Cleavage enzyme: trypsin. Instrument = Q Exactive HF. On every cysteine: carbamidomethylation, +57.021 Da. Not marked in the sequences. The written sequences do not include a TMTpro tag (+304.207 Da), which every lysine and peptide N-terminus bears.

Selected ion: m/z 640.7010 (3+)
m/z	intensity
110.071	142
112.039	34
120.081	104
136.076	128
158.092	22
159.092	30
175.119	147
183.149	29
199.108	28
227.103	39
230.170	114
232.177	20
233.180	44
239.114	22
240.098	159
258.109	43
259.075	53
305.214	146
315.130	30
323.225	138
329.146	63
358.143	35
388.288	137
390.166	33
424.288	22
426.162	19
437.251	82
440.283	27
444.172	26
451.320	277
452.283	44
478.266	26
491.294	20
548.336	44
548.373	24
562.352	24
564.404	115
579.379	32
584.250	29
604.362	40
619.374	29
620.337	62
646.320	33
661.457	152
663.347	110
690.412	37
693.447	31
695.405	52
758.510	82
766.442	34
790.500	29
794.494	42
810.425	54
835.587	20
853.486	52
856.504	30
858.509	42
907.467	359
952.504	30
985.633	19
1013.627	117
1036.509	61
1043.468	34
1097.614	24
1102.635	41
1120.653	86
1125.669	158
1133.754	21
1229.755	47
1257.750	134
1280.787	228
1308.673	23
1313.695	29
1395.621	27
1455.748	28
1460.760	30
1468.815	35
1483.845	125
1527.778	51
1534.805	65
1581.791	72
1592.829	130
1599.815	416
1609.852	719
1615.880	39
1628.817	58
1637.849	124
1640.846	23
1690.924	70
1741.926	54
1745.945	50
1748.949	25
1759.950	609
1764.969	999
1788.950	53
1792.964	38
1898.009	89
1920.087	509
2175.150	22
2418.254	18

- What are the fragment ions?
  imm(F) = 120.08 | imm(Y) = 136.08 | y1-NH3 = 158.09 | y1 = 175.12 | cleaved tag = 305.21 | a1 = 424.29 | y3 = 437.25 | b1 = 452.28 | y5-NH3 = 646.32 | y5 = 663.35 | y7 = 907.47 | a3 = 985.63 | b3 = 1013.63 | y8 = 1036.51 | a5 = 1229.76 | b5 = 1257.75 | y9 = 1468.82 | b7 = 1483.85 | parent = 1920.09

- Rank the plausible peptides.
  FKEPFPEYVR (99%)

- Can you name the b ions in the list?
  b1, b3, b5 and b7.

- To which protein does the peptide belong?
  RNA-binding protein NOB1 (Nob1, Q6VEU1), residues 55 to 64.

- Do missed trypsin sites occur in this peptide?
  Total missed: 1 (after K2).